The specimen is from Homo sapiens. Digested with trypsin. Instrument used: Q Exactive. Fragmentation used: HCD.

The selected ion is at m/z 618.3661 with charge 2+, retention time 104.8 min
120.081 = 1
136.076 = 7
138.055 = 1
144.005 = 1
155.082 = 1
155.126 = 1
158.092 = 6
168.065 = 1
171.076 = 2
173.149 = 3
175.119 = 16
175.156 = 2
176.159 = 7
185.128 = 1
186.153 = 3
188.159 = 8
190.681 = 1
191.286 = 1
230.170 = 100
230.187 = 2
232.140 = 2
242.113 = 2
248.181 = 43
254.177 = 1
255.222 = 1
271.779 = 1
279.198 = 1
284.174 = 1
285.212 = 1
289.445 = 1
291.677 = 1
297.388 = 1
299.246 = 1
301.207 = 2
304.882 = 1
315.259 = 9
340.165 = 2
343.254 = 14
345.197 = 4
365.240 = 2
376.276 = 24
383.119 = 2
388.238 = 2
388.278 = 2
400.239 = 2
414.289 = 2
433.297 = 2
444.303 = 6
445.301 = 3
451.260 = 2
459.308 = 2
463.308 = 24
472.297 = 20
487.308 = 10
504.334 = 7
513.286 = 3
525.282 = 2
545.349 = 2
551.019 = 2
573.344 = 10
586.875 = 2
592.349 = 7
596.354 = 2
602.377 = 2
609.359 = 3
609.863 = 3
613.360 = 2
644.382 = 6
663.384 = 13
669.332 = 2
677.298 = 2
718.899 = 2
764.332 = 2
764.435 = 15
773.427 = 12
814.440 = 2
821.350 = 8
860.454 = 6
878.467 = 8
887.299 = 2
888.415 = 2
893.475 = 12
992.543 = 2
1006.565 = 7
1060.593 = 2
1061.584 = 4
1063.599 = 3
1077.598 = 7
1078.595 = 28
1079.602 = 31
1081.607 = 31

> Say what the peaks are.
{"376.28": "y1", "463.31": "y2", "592.35": "y3", "663.38": "y4", "764.44": "y5", "893.48": "y6", "343.25": "b1", "472.30": "b2", "573.34": "b3", "644.38": "b4", "773.43": "b5", "860.45": "b6", "445.30": "y2-H2O", "315.26": "a1", "444.30": "a2", "545.35": "a3", "609.36": "parent-H2O++", "230.17": "intact tag", "609.86": "parent-H2O++ isotope"}

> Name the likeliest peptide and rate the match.
- (+229.16)-LETAESK(+229.16): 99%